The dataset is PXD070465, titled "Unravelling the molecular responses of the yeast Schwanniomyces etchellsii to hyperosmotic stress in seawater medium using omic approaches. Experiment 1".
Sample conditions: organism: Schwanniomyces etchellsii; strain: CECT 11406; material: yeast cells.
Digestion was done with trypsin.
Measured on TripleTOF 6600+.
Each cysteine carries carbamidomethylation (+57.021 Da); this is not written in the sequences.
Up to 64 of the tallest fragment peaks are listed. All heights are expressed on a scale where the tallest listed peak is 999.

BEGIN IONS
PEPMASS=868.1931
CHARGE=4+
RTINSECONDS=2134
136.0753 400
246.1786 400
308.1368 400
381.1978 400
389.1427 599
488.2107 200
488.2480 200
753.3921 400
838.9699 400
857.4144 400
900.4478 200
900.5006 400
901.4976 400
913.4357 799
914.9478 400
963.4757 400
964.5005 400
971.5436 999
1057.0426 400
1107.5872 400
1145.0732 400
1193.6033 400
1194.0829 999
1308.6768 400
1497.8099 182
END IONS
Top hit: IDAGM[Oxidation]RPGASRPLDFLDVAGGTGDIAFGLLDHAK, 60%
Observed mass: 3468.743 Da
Marked peaks: {"y9": 971.5436, "y8": 900.5006, "y8 isotope": 901.4976, "b17^2+": 914.9478, "b18^2+": 964.5005, "b21^2+": 1057.0426, "b24^2+": 1193.6033}